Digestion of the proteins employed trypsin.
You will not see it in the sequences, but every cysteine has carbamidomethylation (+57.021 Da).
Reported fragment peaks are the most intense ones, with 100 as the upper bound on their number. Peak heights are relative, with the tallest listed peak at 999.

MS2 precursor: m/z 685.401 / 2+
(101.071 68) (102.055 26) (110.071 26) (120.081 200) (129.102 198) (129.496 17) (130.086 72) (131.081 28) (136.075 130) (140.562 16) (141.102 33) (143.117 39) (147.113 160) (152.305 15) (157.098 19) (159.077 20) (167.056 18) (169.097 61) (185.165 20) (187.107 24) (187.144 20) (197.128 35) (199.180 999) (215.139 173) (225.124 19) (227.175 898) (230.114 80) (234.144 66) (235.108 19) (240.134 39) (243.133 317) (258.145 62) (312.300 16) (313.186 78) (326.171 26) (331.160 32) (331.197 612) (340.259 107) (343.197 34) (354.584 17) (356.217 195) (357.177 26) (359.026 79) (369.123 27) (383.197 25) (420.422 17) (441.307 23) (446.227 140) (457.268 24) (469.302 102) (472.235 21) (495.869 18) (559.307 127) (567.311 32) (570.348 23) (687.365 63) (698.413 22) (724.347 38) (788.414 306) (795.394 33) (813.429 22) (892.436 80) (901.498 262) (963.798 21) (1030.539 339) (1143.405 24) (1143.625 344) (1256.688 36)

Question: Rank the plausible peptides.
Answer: ILLEITQLDPSK, probability 0.99

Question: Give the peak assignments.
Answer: Q immonium (101.071); E immonium (102.055); y1-H2O (129.102); y1-NH3 (130.086); y1 (147.113); int(IT-CO) (187.144); int(IT-H2O) (197.128); a2 (199.180); int(IT) (215.139); int(LE-H2O) (225.124); b2 (227.175); int(TQ) (230.114); y2 (234.144); int(LE) (243.133); y3-H2O (313.186); int(LDP) (326.171); y3 (331.197); b3 (340.259); int(ITQ) (343.197); int(LLE) (356.217); int(QLD) (357.177); a4 (441.307); y4 (446.227); int(LEIT) (457.268); b4 (469.302); y5 (559.307); y6 (687.365); y7 (788.414); y8 (901.498); y9 (1030.539); y10 (1143.625)